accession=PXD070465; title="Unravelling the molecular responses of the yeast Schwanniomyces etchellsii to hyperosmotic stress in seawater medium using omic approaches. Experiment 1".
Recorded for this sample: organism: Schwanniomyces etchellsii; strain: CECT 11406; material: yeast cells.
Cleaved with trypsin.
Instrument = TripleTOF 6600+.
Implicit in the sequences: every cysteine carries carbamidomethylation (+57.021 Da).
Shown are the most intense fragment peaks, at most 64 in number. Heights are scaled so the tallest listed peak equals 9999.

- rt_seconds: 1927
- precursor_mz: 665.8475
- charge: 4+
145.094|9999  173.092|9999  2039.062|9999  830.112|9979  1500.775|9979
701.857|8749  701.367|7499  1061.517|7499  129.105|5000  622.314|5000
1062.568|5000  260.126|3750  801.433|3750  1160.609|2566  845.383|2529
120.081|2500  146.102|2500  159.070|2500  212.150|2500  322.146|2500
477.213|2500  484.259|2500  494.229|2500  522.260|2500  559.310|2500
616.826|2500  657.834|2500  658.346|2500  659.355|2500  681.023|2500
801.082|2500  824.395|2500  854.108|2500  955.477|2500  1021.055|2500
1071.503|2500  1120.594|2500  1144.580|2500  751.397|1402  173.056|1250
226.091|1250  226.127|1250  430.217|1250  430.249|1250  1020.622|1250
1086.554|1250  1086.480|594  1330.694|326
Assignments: 1144.580 y9; 657.834 y11 2+; 701.367 y12 2+; 1500.775 y13; 2039.062 y18; 801.082 y21 3+; 830.112 y22 3+; 173.092 b2; 260.126 b3; 494.229 b5; 622.314 b6; 1061.517 b10; 1160.609 b11; 955.477 y7-NH3; 522.260 b10-H2O 2+; 145.094 a2; 1330.694 prec 2+
Matches:
1. TASYAKPVNEVVSAVATSYRDYIR (0.90)
Theoretical neutral mass: 2659.3606 Da; Error: +0.1 ppm; Explained intensity: 54%; Bond coverage: 9 of 23; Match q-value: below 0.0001; Neutral mass: 2659.361 Da